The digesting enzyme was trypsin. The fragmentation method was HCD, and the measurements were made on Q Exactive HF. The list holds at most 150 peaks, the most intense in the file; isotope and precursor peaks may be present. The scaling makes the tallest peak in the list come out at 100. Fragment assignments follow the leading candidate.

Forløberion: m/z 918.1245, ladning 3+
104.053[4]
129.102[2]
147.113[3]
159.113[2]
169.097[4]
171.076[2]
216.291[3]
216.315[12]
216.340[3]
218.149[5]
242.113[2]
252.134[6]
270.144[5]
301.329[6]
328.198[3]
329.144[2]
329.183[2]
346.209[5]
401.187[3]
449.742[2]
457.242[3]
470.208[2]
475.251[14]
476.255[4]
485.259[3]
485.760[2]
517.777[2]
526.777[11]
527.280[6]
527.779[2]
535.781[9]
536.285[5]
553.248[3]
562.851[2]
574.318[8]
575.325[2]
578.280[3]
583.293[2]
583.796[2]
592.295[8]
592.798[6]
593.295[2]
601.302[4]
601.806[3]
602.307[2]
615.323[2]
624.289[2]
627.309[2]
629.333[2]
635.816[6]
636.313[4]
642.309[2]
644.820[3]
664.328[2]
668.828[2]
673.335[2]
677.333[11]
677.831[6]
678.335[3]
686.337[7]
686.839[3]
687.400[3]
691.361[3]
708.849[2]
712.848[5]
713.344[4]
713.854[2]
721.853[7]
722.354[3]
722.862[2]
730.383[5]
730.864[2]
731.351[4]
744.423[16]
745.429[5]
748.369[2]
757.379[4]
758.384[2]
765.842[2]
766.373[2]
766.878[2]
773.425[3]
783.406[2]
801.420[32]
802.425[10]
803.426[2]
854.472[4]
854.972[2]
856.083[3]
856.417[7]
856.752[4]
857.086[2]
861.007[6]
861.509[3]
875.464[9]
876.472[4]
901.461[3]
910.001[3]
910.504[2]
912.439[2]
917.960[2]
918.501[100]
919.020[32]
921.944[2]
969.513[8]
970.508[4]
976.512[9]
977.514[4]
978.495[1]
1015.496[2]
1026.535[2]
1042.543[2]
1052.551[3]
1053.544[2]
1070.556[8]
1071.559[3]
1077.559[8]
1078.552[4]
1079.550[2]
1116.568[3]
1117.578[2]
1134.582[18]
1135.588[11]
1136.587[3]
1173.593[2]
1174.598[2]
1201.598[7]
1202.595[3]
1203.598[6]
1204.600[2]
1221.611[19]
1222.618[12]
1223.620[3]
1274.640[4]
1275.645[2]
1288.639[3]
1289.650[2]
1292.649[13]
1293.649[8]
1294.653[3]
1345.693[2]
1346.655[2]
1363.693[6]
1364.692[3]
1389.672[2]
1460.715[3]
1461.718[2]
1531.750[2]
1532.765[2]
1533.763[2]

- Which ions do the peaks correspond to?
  [(104.053, "imm(M)"), (129.102, "y1-H2O"), (147.113, "y1"), (159.113, "a2"), (169.097, "b2-H2O"), (218.149, "y2"), (252.134, "internal TAP-H2O"), (270.144, "internal TAP"), (328.198, "y3-H2O"), (329.144, "internal EQA"), (329.183, "y3-NH3"), (346.209, "y3"), (401.187, "internal PATM"), (449.742, "b9^2"), (457.242, "y4-H2O"), (475.251, "y4"), (476.255, "y4 M+1"), (485.259, "b10^2"), (485.760, "b10^2 M+1"), (526.777, "b11-H2O^2"), (527.280, "b11-H2O^2 M+1"), (527.779, "b11-H2O^2 M+2"), (535.781, "b11^2"), (536.285, "b11^2 M+1"), (574.318, "y5"), (575.325, "y5 M+1"), (592.295, "b12-H2O^2"), (592.798, "b12-H2O^2 M+1"), (593.295, "b12-H2O^2 M+2"), (601.302, "b12^2"), (601.806, "b12^2 M+1"), (602.307, "b12^2 M+2"), (629.333, "b6"), (635.816, "b13-H2O^2"), (636.313, "b13-H2O^2 M+1"), (644.820, "b13^2"), (673.335, "y14-H2O^2"), (686.337, "b14-H2O^2"), (686.839, "b14-H2O^2 M+1"), (687.400, "y6"), (721.853, "b15-H2O^2"), (722.354, "b15-H2O^2 M+1"), (722.862, "b15-H2O^2 M+2"), (730.383, "b7"), (730.864, "b15^2"), (744.423, "y7"), (745.429, "y7 M+1"), (757.379, "b16-H2O^2"), (766.373, "b16^2"), (766.878, "b16^2 M+1"), (773.425, "a8"), (783.406, "b8-H2O"), (801.420, "b8"), (802.425, "b8 M+1"), (803.426, "b8 M+2"), (875.464, "y8"), (876.472, "y8 M+1"), (912.439, "precursor-NH3^3"), (969.513, "b10"), (970.508, "b10 M+1"), (976.512, "y9"), (977.514, "y9 M+1"), (1052.551, "b11-H2O"), (1070.556, "b11"), (1071.559, "b11 M+1"), (1077.559, "y10"), (1116.568, "y11-H2O"), (1117.578, "y11-H2O M+1"), (1134.582, "y11"), (1135.588, "y11 M+1"), (1136.587, "y11 M+2"), (1201.598, "b12"), (1202.595, "b12 M+1"), (1203.598, "y12-H2O"), (1204.600, "y12-H2O M+1"), (1221.611, "y12"), (1222.618, "y12 M+1"), (1223.620, "y12 M+2"), (1274.640, "y13-H2O"), (1275.645, "y13-H2O M+1"), (1288.639, "b13"), (1289.650, "b13 M+1"), (1292.649, "y13"), (1293.649, "y13 M+1"), (1294.653, "y13 M+2"), (1346.655, "y14-NH3"), (1363.693, "y14"), (1364.692, "y14 M+1"), (1389.672, "b14"), (1460.715, "b15"), (1461.718, "b15 M+1"), (1531.750, "b16"), (1532.765, "b16 M+1"), (1533.763, "y16-H2O")]

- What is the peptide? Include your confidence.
  SVGRQTTAPATMSTAASGTTMGLVEQAK
P(correct): 99%

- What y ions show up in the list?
  y1, y2, y3, y4, y5, y6, y7, y8, y9, y10, y11, y12, y13 and y14.